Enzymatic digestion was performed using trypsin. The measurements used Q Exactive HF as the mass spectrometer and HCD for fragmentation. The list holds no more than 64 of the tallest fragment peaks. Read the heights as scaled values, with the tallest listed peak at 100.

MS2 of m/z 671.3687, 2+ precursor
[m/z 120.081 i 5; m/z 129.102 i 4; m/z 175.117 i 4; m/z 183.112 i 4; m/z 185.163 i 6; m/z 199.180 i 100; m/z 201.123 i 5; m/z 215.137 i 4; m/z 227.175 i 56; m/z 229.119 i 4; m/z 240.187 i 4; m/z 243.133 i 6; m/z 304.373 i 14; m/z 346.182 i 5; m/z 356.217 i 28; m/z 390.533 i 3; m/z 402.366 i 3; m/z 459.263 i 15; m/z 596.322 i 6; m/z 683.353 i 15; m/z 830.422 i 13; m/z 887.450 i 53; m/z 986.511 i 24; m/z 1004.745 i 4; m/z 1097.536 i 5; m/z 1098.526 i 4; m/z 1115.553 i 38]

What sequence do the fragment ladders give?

With a charge of 2+, the precursor at m/z 671.3687 amounts to 1340.723 Da as a neutral molecule.

y-ion ladder, read starting at the C-terminus, from H2O plus a proton (19.018):
y1 175.117: +156.099 = R
y3 346.182: +171.065 = a gap that fits G + N (order open)
y4 459.263: +113.081 = L/I
y5 596.322: +137.059 = H
y6 683.353: +87.031 = S
y7 830.422: +147.069 = F
y8 887.450: +57.028 = G
y9 986.511: +99.061 = V
y10 1115.553: +129.042 = E
Beyond the last y ion, up to the whole peptide (MH+): 226.18 = tentatively L/I + L/I

b ladder from the N-terminus, baseline proton = 1.007:
b2 227.175: +226.168 = tentatively L/I + L/I
b3 356.217: +129.042 = E

Partial sequence: [226.168]EVGFSHL[171.065]R. L stands for leucine or isoleucine, which have the same mass.

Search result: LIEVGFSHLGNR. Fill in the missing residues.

LI weighs 226.168, for the gap of 226.168.
GN weighs 171.064, for the gap of 171.065.
Whole peptide: calculated 1340.720 Da, measured 1340.723.

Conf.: confident
Peaks accounted for: 175.117 = y1, 346.182 = y3, 459.263 = y4, 596.322 = y5, 683.353 = y6, 830.422 = y7, 887.450 = y8, 986.511 = y9, 1115.553 = y10, 227.175 = b2, 356.217 = b3, 1097.536 = y10-H2O, 1098.526 = y10-NH3, 199.180 = a2, 201.123 = int(EV-CO), 215.137 = int(IE-CO), 229.119 = int(EV), 243.133 = int(IE), 120.081 = immonium F